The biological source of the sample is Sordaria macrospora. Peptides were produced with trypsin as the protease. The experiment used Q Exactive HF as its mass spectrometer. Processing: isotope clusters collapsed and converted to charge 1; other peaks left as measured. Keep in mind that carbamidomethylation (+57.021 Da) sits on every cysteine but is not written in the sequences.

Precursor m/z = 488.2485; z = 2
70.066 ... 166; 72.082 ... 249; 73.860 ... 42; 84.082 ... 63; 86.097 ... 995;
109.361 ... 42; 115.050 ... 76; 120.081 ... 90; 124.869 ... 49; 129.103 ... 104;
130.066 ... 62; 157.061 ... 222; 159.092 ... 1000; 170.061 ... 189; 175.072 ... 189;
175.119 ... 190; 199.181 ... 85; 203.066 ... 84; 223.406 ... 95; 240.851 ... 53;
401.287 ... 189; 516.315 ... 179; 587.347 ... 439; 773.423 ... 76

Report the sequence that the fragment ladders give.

Precursor m/z = 488.2485, charge = 2+, neutral mass = 974.482 Da.

y series, reading in from the C-terminus, initial value water plus a proton (19.018):
y1 175.119: +156.101 = R
y3 401.287: +226.168 = possibly L/I + L/I
y4 516.315: +115.028 = D
y5 587.347: +71.032 = A
y6 773.423: +186.076 = W
The gap from the last y ion to the whole peptide (MH+) is 202.07, which corresponds to possibly A + M, or D + S (order not shown)

Together the steps give {202.07}WAD{226.168}R, with each open stretch written as its mass.

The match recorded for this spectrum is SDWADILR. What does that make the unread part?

Gap 202.07 -> SD (202.059)
Gap 226.168 -> IL (226.168)
The peptide's calculated mass is 974.482 Da.

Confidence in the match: confident
Peak annotations: y1 = 175.119, y3 = 401.287, y4 = 516.315, y5 = 587.347, y6 = 773.423, b2 = 203.066, a2 = 175.072, Imm-L/I = 86.097, Imm-W = 159.092